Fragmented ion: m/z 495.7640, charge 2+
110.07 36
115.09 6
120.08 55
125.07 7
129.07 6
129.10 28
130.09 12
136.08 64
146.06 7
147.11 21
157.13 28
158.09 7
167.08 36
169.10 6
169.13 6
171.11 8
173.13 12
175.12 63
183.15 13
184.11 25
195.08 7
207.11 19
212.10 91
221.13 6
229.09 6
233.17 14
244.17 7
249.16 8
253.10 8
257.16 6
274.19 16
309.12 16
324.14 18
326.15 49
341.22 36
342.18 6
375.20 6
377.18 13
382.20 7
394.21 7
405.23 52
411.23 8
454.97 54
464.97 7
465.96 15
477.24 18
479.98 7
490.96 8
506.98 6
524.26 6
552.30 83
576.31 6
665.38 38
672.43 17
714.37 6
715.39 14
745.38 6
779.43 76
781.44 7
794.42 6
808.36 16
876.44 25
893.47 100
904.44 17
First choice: PNNLFMVR - 99%
Elemental formula: C44H71N13O11S | Mass error: +1.8 ppm | Intensity explained: 52% | Cleavages seen: 7 of 7 | Source protein: 26S proteasome non-ATPase regulatory subunit 2 (PSMD2, Q13200) | Protein positions: 756-763 | Order not shown by the fragments: none
What each peak is: 120.08 F immonium, 158.09 y1-17, 175.12 y1, 184.11 a2, 195.08 b2-17, 212.10 b2, 229.09 int NN, 257.16 y2-17, 274.19 y2, 309.12 b3-17, 326.15 b3, 342.18 int NNL, 375.20 int NLF, 405.23 y3, 552.30 y4, 665.38 y5, 779.43 y6, 876.44 y7-17, 893.47 y7

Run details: Sample organism: Homo sapiens. Recorded for this sample: strain: HEK293T; material: cells; method: Q Exactive, data-dependent MS/MS. The method of fragmentation was HCD.